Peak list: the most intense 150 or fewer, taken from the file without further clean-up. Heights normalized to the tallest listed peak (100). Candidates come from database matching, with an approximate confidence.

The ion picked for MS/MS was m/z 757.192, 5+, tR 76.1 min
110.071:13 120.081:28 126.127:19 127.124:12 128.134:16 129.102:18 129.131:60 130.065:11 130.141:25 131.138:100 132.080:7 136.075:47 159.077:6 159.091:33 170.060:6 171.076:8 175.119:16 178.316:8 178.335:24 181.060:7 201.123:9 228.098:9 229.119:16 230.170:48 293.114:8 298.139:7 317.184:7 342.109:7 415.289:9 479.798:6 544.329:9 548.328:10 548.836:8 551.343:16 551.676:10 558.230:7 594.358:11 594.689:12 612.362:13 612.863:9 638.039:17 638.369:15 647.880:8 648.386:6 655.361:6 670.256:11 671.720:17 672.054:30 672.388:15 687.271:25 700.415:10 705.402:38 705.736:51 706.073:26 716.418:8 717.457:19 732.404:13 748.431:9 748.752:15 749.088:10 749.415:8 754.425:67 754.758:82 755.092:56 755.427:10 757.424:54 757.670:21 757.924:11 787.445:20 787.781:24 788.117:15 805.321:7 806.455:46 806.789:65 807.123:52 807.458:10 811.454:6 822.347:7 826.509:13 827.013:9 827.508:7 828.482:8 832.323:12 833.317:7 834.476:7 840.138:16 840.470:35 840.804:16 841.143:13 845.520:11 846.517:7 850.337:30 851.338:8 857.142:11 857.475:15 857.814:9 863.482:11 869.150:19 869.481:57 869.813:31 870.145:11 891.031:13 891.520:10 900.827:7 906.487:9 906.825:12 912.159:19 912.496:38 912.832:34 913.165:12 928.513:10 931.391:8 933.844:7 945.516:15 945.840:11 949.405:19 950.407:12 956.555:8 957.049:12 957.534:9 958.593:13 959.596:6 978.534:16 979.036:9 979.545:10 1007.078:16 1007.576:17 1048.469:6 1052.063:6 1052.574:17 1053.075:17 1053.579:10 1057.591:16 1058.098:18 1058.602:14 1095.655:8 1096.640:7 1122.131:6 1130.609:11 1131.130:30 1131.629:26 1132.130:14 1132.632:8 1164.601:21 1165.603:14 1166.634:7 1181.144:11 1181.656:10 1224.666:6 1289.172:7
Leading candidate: WGDAGAEYVVESTGVFTTMEK[TMT6plex]AGAHLQGGAK[TMT6plex]R - 99%
PTMs: a TMT 6/10/11-plex tag on K21 and a TMT 6/10/11-plex tag on K31
Chemical formula: C161[13C]8H263N43[15N]2O51S
Theoretical neutral mass: 3780.9299 Da
Matched intensity: 75%
Backbone bonds with an ion: 22 of 31
Protein: Glyceraldehyde-3-phosphate dehydrogenase (GAPDH, P04406)
Measured neutral mass: 3780.924 Da
Assigned peaks:
110.071,imm(H)
120.081,imm(F)
126.127,tag reporter
127.124,tag reporter
128.134,tag reporter
129.131,tag reporter
130.141,tag reporter
131.138,tag reporter
136.075,imm(Y)
159.077,int(TG)
159.091,imm(W)
175.119,y1+
201.123,int(VE-CO)
229.119,int(VE)
230.170,intact tag
293.114,int(EY)
479.798,y7++
548.328,y8++
548.836,y8++ iso1
551.343,y12+++
551.676,y12+++ iso1
558.230,b6+
594.358,y13+++
594.689,y13+++ iso1
612.362,y10++
612.863,y10++ iso1
638.039,y14+++
638.369,y14+++ iso1
647.880,y11++
648.386,y11++ iso1
671.720,y15+++
672.054,y15+++ iso1
672.388,y15+++ iso2
687.271,b7+
705.402,y16+++
705.736,y16+++ iso1
706.073,y16+++ iso2
717.457,y5+
754.425,y17+++
754.758,y17+++ iso1
755.092,y17+++ iso2
755.427,y17+++ iso3
787.445,y18+++
787.781,y18+++ iso1
788.117,y18+++ iso2
806.455,y19+++
806.789,y19+++ iso1
807.123,y19+++ iso2
807.458,y19+++ iso3
822.347,a8+
826.509,y12++
827.013,y12++ iso1
827.508,y12++ iso2
828.482,y6-NH3+
832.323,b8-H2O+
840.138,y20+++
840.470,y20+++ iso1
840.804,y20+++ iso2
841.143,y20+++ iso3
845.520,y6+
846.517,y6+ iso1
850.337,b8+
851.338,b8+ iso1
869.150,y21+++
869.481,y21+++ iso1
869.813,y21+++ iso2
870.145,y21+++ iso3
891.031,y13++
912.159,y22+++
912.496,y22+++ iso1
912.832,y22+++ iso2
913.165,y22+++ iso3
931.391,b9-H2O+
949.405,b9+
950.407,b9+ iso1
956.555,y14++
957.049,y14++ iso1
958.593,y7+
959.596,y7+ iso1
1007.078,y15++
1007.576,y15++ iso1
1048.469,b10+
1057.591,y16++
1058.098,y16++ iso1
1058.602,y16++ iso2
1095.655,y8+
1122.131,y17-H2O++
1131.130,y17++
1131.629,y17++ iso1
1132.130,y17++ iso2
1132.632,y17++ iso3

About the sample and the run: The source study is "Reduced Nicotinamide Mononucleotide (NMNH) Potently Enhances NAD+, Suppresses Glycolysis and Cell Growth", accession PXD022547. The sample analysed here came from Homo sapiens. Conditions of this sample: material: cultured cells. Enzyme: trypsin. Mass spectrometer Orbitrap Fusion Lumos, fragmentation HCD.